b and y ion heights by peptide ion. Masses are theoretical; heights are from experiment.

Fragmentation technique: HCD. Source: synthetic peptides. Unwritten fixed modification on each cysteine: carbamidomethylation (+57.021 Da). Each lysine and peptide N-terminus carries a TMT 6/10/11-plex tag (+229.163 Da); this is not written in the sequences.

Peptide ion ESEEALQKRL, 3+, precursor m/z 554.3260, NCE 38
132.102 | 6 [y1]
288.203 | 14 [y2]
323.234 | 10 [y3++]
359.213 | 55 [b1]
387.263 | 11 [y4++]
443.805 | 8 [y5++]
446.245 | 24 [b2]
479.324 | 99 [y6++]
543.845 | 46 [y7++]
575.287 | 83 [b3]
608.367 | 14 [y8++]
645.461 | 5 [y3]
651.883 | 34 [y9++]
687.387 | 30 [b8++]
704.330 | 100 [b4]
773.519 | 5 [y4]
775.367 | 79 [b5]
888.451 | 15 [b6]
957.641 | 3 [y6]
1016.510 | 6 [b7]
1086.683 | 2 [y7]

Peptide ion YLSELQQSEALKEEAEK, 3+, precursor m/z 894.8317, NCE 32
376.276 | 100 [y1]
393.234 | 50 [b1]
506.318 | 50 [b2]
688.414 | 50 [y8++]
722.392 | 50 [b4]
834.441 | 50 [y5]
835.476 | 50 [b5]
925.027 | 100 [b12++]
1054.070 | 50 [b14++]
1089.089 | 50 [y15++]
1089.588 | 100 [b15++]
1145.631 | 50 [y16++]

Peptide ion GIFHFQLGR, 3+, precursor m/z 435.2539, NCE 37
175.119 | 16 [y1]
232.140 | 8 [y2]
287.192 | 20 [b1]
342.705 | 12 [b4++]
345.224 | 19 [y3]
379.209 | 7 [y6++]
400.276 | 76 [b2]
416.239 | 2 [b5++]
473.283 | 31 [y4]
480.269 | 2 [b6++]
547.344 | 100 [b3]
620.352 | 59 [y5]
684.403 | 10 [b4]
757.410 | 8 [y6]
904.479 | 3 [y7]

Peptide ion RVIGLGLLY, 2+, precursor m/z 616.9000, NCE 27
182.081 | 8 [y1]
295.165 | 16 [y2]
384.768 | 2 [b5++]
386.271 | 1 [b1]
413.279 | 4 [b6++]
469.821 | 44 [b7++]
485.340 | 1 [b2]
526.363 | 100 [b8++]
598.424 | 3 [b3]
768.529 | 3 [b5]
825.551 | 6 [b6]
938.635 | 27 [b7]
1051.719 | 7 [b8]

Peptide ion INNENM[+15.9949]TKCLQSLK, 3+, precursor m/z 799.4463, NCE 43
343.254 | 65 [b1]
376.276 | 100 [y1]
457.297 | 39 [b2]
489.286 | 2 [y6++]
489.360 | 30 [y2]
571.340 | 26 [b3]
576.392 | 51 [y3]
667.915 | 41 [y7++]
700.383 | 38 [b4]
704.450 | 23 [y4]
718.439 | 7 [y8++]
814.426 | 26 [b5]
817.534 | 15 [y5]
954.490 | 4 [b12++]
970.521 | 3 [y12++]
977.565 | 12 [y6]

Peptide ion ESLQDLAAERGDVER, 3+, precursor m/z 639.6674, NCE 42
175.119 | 100 [y1]
304.162 | 6 [y2]
359.213 | 25 [b1]
366.193 | 15 [y6++]
403.230 | 63 [y3]
430.715 | 2 [y7++]
446.245 | 39 [b2]
466.233 | 3 [y8++]
501.752 | 4 [y9++]
518.257 | 4 [y4]
558.294 | 54 [y10++]
559.329 | 35 [b3]
575.278 | 20 [y5]
615.807 | 3 [y11++]
671.862 | 2 [b10++]
679.837 | 2 [y12++]
687.387 | 11 [b4]
731.379 | 2 [y6]
736.379 | 2 [y13++]
757.886 | 22 [b12++]
779.895 | 7 [y14++]
802.414 | 59 [b5]
807.420 | 3 [b13++]
871.942 | 5 [b14++]
1057.573 | 2 [b8]
1186.615 | 1 [b9]
1358.666 | 2 [y12]

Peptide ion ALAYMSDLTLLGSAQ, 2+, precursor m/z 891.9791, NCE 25
147.076 | 100 [y1]
218.114 | 88 [y2]
305.146 | 35 [y3]
362.167 | 82 [y4]
414.291 | 12 [b2]
475.251 | 82 [y5]
485.328 | 24 [b3]
588.335 | 29 [y6]
648.392 | 35 [b4]
689.383 | 12 [y7]
779.432 | 47 [b5]
866.464 | 18 [b6]
981.491 | 59 [b7]
1094.575 | 59 [b8]
1195.623 | 94 [b9]
1308.707 | 71 [b10]
1421.791 | 76 [b11]
1478.813 | 24 [b12]
1565.845 | 18 [b13]

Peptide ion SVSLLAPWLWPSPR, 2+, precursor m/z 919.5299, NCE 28
175.119 | 4 [y1]
272.172 | 9 [y2]
317.202 | 30 [b1]
359.204 | 4 [y3]
416.271 | 44 [b2]
456.257 | 42 [y4]
503.303 | 24 [b3]
616.387 | 44 [b4]
642.336 | 22 [y5]
729.471 | 61 [b5]
755.420 | 4 [y6]
800.508 | 100 [b6]
897.561 | 6 [b7]
1038.552 | 58 [y8]
1083.640 | 5 [b8]
1109.589 | 29 [y9]
1196.724 | 12 [b9]
1222.673 | 17 [y10]
1335.757 | 5 [y11]
1382.803 | 8 [b10]
1422.789 | 10 [y12]

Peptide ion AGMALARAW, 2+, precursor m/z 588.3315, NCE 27
205.097 | 60 [y1]
276.134 | 19 [y2]
301.207 | 24 [b1]
358.229 | 13 [b2]
450.768 | 100 [b7++]
486.287 | 47 [b8++]
489.269 | 17 [b3]
560.306 | 37 [b4]
673.390 | 39 [b5]
687.394 | 17 [y6]
744.428 | 32 [b6]
818.434 | 13 [y7]
875.456 | 55 [y8]

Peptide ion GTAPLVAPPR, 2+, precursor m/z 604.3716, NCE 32
175.119 | 10 [y1]
272.172 | 3 [y2]
287.192 | 9 [b1]
369.224 | 23 [y3]
388.239 | 15 [b2]
440.262 | 11 [y4]
459.276 | 36 [b3]
539.330 | 4 [y5]
556.329 | 4 [b4]
652.414 | 2 [y6]
669.413 | 47 [b5]
749.467 | 41 [y7]
768.482 | 56 [b6]
820.504 | 17 [y8]
839.519 | 100 [b7]
921.552 | 12 [y9]
936.572 | 2 [b8]